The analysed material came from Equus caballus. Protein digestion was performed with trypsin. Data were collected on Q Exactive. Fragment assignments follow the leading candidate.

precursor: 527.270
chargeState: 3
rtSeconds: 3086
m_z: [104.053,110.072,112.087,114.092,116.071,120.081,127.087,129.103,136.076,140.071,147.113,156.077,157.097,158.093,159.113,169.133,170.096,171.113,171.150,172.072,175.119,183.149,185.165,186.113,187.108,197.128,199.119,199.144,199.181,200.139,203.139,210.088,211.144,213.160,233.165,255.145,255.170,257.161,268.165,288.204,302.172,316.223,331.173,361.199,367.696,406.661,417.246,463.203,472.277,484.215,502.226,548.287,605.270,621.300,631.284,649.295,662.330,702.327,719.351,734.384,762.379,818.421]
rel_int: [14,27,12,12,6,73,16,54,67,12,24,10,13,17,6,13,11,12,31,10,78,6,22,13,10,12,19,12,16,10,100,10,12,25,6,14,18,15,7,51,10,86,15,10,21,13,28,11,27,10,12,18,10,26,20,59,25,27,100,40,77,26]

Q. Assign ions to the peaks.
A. y1 +R 175.119 | y2 +I 288.204 | y3 +E 417.246 | y4 +M 548.287 | y5 +N 662.330 | y6 +G 719.351 | y7 +V 818.421 | b4 502.226 | b5 +F 649.295 | b6 +L 762.379 | y1-NH3 158.093 | y6-NH3 702.327 | b4-H2O 484.215 | b5-H2O 631.284 | a5 621.300 | a6 734.384 | int. VG-CO 129.103 | int. VG 157.097 | int. GN 172.072 | int. LV-CO 185.165 | int. LV 213.160 | M immonium 104.053 | R-NH3 immonium 112.087 | F immonium 120.081

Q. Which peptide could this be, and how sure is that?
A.
  EDRTFLVGNMEIR (confidence 99%)

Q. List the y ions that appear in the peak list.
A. y1, y2, y3, y4, y5, y6 and y7.

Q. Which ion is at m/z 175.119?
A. The ion y1 accounts for m/z 175.119: the last residue (R), charge 1+.

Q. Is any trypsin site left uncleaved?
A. The missed-cleavage count is 1, with no cut after R3.